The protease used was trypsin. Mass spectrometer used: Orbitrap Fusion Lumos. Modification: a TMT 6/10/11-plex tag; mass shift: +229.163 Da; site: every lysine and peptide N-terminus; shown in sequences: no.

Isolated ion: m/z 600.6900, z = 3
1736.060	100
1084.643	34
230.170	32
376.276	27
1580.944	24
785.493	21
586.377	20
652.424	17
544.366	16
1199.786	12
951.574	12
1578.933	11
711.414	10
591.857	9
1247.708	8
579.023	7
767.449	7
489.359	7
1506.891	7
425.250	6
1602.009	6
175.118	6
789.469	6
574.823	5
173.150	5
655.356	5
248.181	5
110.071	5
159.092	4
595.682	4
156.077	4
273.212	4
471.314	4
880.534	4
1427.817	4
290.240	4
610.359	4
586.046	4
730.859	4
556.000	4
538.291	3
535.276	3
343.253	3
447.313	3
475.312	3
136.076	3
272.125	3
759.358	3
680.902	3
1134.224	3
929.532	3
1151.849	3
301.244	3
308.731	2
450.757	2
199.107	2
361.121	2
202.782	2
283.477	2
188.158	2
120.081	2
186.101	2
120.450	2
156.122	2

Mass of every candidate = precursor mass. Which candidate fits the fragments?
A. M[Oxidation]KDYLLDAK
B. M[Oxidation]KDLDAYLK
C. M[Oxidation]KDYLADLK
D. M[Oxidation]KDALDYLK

D - M[Oxidation]KDALDYLK. Matches among the b and y ions: 4 for A, 6 for B, 4 for C and 8 for D.

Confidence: 99%
Fragment ions: [(136.08, "imm(Y)"), (230.17, "whole tag"), (376.28, "y1"), (425.25, "b3++"), (489.36, "y2"), (574.82, "b6++"), (652.42, "y3"), (767.45, "y4"), (785.49, "b3-CH4SO"), (880.53, "y5"), (951.57, "y6"), (1084.64, "b6-CH4SO"), (1247.71, "b7-CH4SO")]